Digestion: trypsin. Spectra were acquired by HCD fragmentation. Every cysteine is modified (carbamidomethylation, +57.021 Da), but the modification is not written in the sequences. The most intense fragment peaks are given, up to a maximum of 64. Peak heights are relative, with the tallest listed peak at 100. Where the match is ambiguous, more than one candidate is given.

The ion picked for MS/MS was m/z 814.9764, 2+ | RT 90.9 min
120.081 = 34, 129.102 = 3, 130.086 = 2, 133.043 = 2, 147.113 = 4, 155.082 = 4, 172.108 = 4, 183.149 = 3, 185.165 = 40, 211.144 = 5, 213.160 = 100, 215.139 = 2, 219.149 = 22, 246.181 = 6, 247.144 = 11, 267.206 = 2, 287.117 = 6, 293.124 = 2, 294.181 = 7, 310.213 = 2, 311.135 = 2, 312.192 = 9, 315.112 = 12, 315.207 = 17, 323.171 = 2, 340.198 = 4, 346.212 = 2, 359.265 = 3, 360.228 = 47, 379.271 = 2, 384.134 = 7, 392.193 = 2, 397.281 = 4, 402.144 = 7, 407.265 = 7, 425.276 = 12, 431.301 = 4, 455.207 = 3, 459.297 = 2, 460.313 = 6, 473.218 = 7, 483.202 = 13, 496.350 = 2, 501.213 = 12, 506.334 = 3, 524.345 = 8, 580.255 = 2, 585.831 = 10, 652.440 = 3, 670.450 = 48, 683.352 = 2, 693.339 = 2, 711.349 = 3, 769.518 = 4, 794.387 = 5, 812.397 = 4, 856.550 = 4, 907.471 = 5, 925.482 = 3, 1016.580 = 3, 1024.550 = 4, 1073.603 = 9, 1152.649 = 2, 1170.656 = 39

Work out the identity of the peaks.
147.113: y1 +K, 246.181: y2 +V, 359.265: y3 +I, 460.313: y4 +T, 670.450: y6 +PL, 769.518: y7 +V, 856.550: y8 +S, 1016.580: y9 +C, 1073.603: y10 +G, 1170.656: y11 +P, 585.831: y11^2+, 213.160: b2 +IV, 360.228: b3 +F, 459.297: b4 +V, 129.102: y1-H2O, 130.086: y1-NH3, 652.440: y6-H2O, 1152.649: y11-H2O, 185.165: a2, 431.301: a4, 155.082: PG internal, 183.149: PL-CO internal, 211.144: PL internal, 215.139: LT internal, 219.149: VF-CO internal, 247.144: VF internal, 294.181: PLT-H2O internal, 310.213: VPL internal, 312.192: PLT internal, 315.112: PGC internal, 346.212: VFV internal, 402.144: PGCS internal, 425.276: PLTI internal, 501.213: PGCSV internal, 524.345: PLTIV internal, 120.081: immonium F, 133.043: immonium C(cam)

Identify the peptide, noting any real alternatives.
1) IVFVPGCSVPLTIVK, 0.99

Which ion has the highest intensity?
Assignment for m/z 213.160: b2, i.e. the first 2 residues (IV), charge 1+.

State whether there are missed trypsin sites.
The peptide contains none.

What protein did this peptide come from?
Arginine--tRNA ligase, cytoplasmic (Rars1, Q9D0I9), residues 363 to 377.

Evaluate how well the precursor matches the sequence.
The m/z calculates to 814.9758, so the error is +0.7 ppm.